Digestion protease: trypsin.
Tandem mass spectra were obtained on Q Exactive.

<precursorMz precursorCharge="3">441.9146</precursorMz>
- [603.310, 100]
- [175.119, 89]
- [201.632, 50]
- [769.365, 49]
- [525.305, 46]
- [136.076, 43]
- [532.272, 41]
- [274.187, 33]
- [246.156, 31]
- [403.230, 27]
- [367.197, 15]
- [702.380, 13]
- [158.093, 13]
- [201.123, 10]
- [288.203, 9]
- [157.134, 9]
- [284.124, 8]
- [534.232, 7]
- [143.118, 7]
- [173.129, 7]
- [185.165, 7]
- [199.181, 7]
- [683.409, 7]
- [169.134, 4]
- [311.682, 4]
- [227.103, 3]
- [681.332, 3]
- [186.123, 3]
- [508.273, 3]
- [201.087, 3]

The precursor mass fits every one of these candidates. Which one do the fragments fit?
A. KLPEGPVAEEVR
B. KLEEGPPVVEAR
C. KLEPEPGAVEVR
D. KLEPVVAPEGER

A.

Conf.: 99%
Peaks accounted for:
  603.31 y5
  175.12 y1
  525.31 b5
  532.27 y4
  274.19 y2
  403.23 y3
  702.38 y6
  158.09 y1-17
  284.12 PEG internal
  311.68 b6^2
  227.10 PE internal
  508.27 b5-17
  201.09 AE internal